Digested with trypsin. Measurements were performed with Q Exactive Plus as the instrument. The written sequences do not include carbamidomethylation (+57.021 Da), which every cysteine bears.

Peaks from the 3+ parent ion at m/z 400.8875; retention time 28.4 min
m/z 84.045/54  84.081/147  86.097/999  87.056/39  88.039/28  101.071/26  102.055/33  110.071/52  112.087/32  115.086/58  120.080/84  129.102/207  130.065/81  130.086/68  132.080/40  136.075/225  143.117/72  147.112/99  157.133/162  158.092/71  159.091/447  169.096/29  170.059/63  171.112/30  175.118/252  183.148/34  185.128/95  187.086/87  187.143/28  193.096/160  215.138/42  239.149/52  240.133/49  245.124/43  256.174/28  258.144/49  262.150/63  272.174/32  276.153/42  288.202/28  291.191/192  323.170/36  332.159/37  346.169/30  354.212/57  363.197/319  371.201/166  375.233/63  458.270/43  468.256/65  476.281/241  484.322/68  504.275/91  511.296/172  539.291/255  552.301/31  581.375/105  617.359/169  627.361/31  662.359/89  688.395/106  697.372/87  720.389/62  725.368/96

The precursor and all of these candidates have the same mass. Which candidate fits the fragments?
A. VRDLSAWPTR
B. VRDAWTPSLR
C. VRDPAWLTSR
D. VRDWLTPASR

C fits best. The number of matched b and y ions is 3 for A, 5 for B, 10 for C and 4 for D.

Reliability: firm
Explained peaks: 86.097 = imm L/I | 159.091 = imm W | 363.197 = y3 | 539.291 = b5 | 175.118 = y1 | 476.281 = y4 | 511.296 = a5 | 371.201 = b3 | 725.368 = b6 | 662.359 = y5 | 697.372 = a6 | 120.080 = b2-NH3++ | 158.092 = y1-NH3 | 468.256 = b4 | 262.150 = y2 | 239.149 = b2-NH3 | 245.124 = y2-NH3 | 458.270 = y4-H2O | 215.138 = internal-LT | 323.170 = y5-NH3++ | 112.087 = imm R-NH3 | 346.169 = y3-NH3 | 169.096 = internal-PA | 187.143 = internal-LT-CO | 88.039 = imm D | 256.174 = b2
Likely interfering peptide: LALETVR, charge 2, m/z 401.25; its peaks: 185.128 = b2 | 375.233 = y3 | 504.275 = y4 | 617.359 = y5 | 688.395 = y6